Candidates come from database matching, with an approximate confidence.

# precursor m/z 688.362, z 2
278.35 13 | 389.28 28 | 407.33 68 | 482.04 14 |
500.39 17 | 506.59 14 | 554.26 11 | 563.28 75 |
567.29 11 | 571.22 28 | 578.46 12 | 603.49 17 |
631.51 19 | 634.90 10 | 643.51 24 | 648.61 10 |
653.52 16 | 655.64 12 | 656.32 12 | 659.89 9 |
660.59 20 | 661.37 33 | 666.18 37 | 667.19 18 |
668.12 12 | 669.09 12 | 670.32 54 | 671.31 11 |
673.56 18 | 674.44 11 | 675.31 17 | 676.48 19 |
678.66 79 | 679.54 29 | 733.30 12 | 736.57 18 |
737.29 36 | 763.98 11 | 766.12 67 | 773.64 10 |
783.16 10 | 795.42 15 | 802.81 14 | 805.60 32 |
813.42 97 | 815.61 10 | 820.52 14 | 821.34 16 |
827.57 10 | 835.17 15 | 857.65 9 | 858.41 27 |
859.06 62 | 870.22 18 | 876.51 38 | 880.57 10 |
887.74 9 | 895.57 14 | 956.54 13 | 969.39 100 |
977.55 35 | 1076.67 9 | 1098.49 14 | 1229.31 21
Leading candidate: AVEVTALEGVEMK (99%)
Monoisotopic mass: 1374.7065 Da | Explained intensity: 39% | Order not shown by the fragments: A1-V2, L7-E8, G9-V10, M12-K13
Fragment assignments:
278.35 13 <y2> | 389.28 28 <unassigned> | 407.33 68 <y3> | 482.04 14 <unassigned> |
500.39 17 <b5> | 506.59 14 <unassigned> | 554.26 11 <unassigned> | 563.28 75 <y5> |
567.29 11 <unassigned> | 571.22 28 <b6> | 578.46 12 <unassigned> | 603.49 17 <y11++> |
631.51 19 <unassigned> | 634.90 10 <unassigned> | 643.51 24 <unassigned> | 648.61 10 <unassigned> |
653.52 16 <unassigned> | 655.64 12 <unassigned> | 656.32 12 <unassigned> | 659.89 9 <unassigned> |
660.59 20 <unassigned> | 661.37 33 <unassigned> | 666.18 37 <unassigned> | 667.19 18 <unassigned> |
668.12 12 <unassigned> | 669.09 12 <unassigned> | 670.32 54 <unassigned> | 671.31 11 <unassigned> |
673.56 18 <unassigned> | 674.44 11 <unassigned> | 675.31 17 <y6-NH3> | 676.48 19 <unassigned> |
678.66 79 <unassigned> | 679.54 29 <unassigned> | 733.30 12 <unassigned> | 736.57 18 <unassigned> |
737.29 36 <unassigned> | 763.98 11 <unassigned> | 766.12 67 <unassigned> | 773.64 10 <unassigned> |
783.16 10 <unassigned> | 795.42 15 <b8-H2O> | 802.81 14 <unassigned> | 805.60 32 <y7> |
813.42 97 <b8> | 815.61 10 <unassigned> | 820.52 14 <unassigned> | 821.34 16 <unassigned> |
827.57 10 <unassigned> | 835.17 15 <unassigned> | 857.65 9 <unassigned> | 858.41 27 <y8-H2O> |
859.06 62 <unassigned> | 870.22 18 <unassigned> | 876.51 38 <y8> | 880.57 10 <unassigned> |
887.74 9 <unassigned> | 895.57 14 <unassigned> | 956.54 13 <unassigned> | 969.39 100 <b10> |
977.55 35 <y9> | 1076.67 9 <y10> | 1098.49 14 <b11> | 1229.31 21 <unassigned>

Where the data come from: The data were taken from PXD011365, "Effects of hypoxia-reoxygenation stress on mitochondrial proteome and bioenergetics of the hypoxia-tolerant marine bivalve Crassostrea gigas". In terms of species, the sample is from Magallana gigas. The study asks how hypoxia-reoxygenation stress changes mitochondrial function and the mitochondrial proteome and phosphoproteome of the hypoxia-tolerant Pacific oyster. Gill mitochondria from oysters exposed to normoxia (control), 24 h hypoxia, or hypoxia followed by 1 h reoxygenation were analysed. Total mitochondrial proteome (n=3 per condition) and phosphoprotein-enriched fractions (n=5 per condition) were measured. Digest: trypsin. Fragmentation method: CID. Low-resolution MS/MS; allow 0.5 m/z on fragment masses.